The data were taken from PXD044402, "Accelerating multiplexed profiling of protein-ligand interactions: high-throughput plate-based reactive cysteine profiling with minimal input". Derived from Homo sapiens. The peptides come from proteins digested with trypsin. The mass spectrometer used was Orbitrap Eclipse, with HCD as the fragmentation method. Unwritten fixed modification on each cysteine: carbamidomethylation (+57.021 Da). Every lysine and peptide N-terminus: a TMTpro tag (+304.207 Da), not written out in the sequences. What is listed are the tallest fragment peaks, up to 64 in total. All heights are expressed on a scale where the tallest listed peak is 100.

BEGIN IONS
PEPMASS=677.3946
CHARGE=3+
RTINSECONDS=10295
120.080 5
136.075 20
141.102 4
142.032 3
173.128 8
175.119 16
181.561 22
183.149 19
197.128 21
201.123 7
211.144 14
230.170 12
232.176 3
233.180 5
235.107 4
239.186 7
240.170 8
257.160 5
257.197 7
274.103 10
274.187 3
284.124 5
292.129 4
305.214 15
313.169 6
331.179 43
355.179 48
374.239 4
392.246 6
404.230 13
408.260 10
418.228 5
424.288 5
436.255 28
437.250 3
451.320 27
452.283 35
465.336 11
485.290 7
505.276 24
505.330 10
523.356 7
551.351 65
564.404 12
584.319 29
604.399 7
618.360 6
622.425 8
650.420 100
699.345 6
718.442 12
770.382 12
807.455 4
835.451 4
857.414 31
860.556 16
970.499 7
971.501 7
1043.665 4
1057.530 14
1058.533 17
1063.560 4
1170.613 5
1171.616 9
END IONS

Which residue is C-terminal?
R = arginine.

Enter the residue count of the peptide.
It contains 15 residues.

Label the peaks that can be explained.
y1 +R 175.119 | y2 +V 274.187 | y3 +Y 437.250 | y4 +F 584.319 | y5 +D 699.345 | y6 +A 770.382 | y7 +S 857.414 | y8 +I 970.499 | y9 +S 1057.530 | y10 +L 1170.613 | b1 +F 452.283 | b2 +V 551.351 | b3 +V 650.420 | b5 +PL 860.556 | y2-NH3 257.160 | a1 424.288 | a2 523.356 | a3 622.425 | internal-LS-CO 173.128 | internal-PL-CO 183.149 | internal-VP 197.128 | internal-LS 201.123 | internal-PL 211.144 | internal-SAD 274.103 | imm(F) 120.080 | imm(Y) 136.075 | whole tag 305.214 | y8 iso1 971.501 | y9 iso1 1058.533

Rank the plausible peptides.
{"FVVPLLSISADFYVR": "very high"}

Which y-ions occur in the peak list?
y1, y2, y3, y4, y5, y6, y7, y8, y9 and y10.